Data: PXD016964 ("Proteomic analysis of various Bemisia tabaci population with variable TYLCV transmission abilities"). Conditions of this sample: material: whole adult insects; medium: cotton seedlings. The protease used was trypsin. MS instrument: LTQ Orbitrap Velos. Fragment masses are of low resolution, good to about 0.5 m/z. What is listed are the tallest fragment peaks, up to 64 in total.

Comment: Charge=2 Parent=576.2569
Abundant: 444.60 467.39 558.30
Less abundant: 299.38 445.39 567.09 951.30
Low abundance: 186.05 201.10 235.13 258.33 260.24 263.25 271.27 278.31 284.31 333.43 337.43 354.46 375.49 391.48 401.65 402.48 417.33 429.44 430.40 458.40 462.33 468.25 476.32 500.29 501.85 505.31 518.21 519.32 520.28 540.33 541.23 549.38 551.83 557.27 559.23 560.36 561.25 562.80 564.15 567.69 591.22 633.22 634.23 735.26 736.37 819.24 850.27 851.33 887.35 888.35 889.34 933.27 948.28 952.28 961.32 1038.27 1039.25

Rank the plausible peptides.
#1 LSTDTDGEEGK 0.99

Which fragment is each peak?
186.05 y2-H2O | 201.10 b2 | 467.39 y9-H2O++ | 476.32 y9++ | 518.21 b5 | 519.32 y5 | 520.28 y5 isotope | 567.09 precursor-H2O++ | 633.22 b6 | 634.23 y6 | 735.26 y7 | 736.37 y7 isotope | 819.24 b8 | 850.27 y8 | 851.33 y8 isotope | 933.27 y9-H2O | 948.28 b9 | 951.30 y9 | 952.28 y9 isotope | 1038.27 y10 | 1039.25 y10 isotope

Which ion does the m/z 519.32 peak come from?
The ion y5 gives the peak at m/z 519.32; it corresponds to the last 5 residues (GEEGK), charge 1+.